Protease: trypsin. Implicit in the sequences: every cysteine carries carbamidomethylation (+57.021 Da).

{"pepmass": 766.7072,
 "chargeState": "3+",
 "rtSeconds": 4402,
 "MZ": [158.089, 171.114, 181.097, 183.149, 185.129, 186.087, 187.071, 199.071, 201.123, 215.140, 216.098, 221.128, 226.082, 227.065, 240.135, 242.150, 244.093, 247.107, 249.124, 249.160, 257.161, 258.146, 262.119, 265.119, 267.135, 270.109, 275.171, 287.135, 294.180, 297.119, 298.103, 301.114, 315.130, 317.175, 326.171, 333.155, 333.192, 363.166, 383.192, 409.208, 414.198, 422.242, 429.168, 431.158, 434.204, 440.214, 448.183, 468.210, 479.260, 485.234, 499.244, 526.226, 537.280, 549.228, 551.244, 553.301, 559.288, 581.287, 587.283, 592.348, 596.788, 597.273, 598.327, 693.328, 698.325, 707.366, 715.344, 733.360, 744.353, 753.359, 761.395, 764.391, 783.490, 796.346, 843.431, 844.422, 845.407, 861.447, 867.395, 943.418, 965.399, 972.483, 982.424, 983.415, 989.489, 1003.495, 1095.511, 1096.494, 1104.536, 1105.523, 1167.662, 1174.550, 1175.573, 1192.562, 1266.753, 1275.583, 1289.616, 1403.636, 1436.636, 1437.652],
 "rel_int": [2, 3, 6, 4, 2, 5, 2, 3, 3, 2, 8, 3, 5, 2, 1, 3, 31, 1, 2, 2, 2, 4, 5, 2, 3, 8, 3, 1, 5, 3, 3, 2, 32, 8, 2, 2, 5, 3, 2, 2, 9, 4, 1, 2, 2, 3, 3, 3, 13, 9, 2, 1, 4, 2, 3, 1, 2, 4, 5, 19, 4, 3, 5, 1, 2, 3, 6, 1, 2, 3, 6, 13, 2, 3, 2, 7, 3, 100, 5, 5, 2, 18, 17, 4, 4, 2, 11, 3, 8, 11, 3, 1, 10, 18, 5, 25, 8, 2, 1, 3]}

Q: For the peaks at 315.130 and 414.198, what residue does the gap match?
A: The match is valine (V): gap 99.068, residue mass 99.068.

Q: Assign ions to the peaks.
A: 275.171: y2 +QK; 422.242: y3 +F; 479.260: y4 +G; 240.135: y4²⁺; 592.348: y5 +L; 707.366: y6 +D; 764.391: y7 +G; 861.447: y8 +P; 989.489: y9 +Q; 1104.536: y10 +D; 1175.573: y11 +A; 1289.616: y12 +N; 244.093: b2 +NE; 315.130: b3 +A; 414.198: b4 +V; 485.234: b5 +A; 598.327: b6 +L; 761.395: b7 +Y; 1437.652: b13; 257.161: y2-H2O; 258.146: y2-NH3; 843.431: y8-H2O; 972.483: y9-NH3; 226.082: b2-H2O; 227.065: b2-NH3; 297.119: b3-H2O; 298.103: b3-NH3; 468.210: b5-NH3; 581.287: b6-NH3; 744.353: b7-NH3; 844.422: b8-H2O; 845.407: b8-NH3; 1105.523: b10-H2O; 216.098: a2; 287.135: a3; 171.114: internal-AV; 185.129: internal-AL; 186.087: internal-NA; 187.071: internal-AD; 221.128: internal-TF-CO; 242.150: internal-AVA; 247.107: internal-YT-H2O; 249.124: internal-TF; 262.119: internal-FN; 265.119: internal-YT; 270.109: internal-PGD; 301.114: internal-NAD; 333.155: internal-FNA; 363.166: internal-TFN; 383.192: internal-PGDL; 434.204: internal-TFNA; 440.214: internal-PGDLG; 448.183: internal-FNAD; 526.226: internal-YTFN; 587.283: internal-PGDLGF

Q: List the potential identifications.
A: NEAVALYTFNADQPGDLGFQK - secure, 99%

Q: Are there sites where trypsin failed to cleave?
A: No.